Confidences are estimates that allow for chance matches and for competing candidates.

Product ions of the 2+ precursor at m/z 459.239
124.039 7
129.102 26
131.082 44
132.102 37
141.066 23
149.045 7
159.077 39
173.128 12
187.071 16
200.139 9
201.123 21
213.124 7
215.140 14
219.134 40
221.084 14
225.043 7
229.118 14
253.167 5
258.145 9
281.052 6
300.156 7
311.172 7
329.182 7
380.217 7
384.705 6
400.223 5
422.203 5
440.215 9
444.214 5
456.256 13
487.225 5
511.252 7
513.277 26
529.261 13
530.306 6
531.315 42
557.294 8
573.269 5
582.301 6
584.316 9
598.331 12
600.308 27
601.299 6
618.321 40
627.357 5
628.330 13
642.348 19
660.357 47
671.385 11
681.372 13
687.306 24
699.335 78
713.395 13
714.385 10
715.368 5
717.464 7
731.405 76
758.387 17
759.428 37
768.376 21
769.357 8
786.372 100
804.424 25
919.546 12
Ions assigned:
y1 132.102
a2 159.077
b2 187.071
y2-H2O 201.123
y2 219.134
b3 300.156
y4-H2O 444.214
b4 456.256
int. RQDS 487.225
int. IRQD 513.277
b5 584.316
y5-H2O 600.308
y5-NH3 601.299
y5 618.321
y6-H2O 713.395
y6-NH3 714.385
y6 731.405
b7 786.372
Rank 1: GEIRQDSL (99%)
Formula: C37H64N12O15
Theoretical neutral mass: 916.4614 Da
Explained intensity: 41%
Bond coverage: 6 of 7
Source protein: Protein LRATD1 (LRATD1, Q96KN4)
Position in protein: 159-166
Organism: Homo sapiens
Order not shown by the fragments: G1-E2

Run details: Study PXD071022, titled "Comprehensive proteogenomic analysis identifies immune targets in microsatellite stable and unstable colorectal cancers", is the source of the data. Biological source: Homo sapiens. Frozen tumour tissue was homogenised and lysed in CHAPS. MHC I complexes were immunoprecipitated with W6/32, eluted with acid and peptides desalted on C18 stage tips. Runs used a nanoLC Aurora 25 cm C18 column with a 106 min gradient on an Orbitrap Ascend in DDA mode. Sample conditions: material: primary tumor tissue (large intestine); clinical group: colorectal adenocarcinoma; extract: HLA class I peptides (W6/32 immunoprecipitation). Keep in mind that nobody digested this sample with a protease before measuring it. The instrument was Orbitrap Ascend.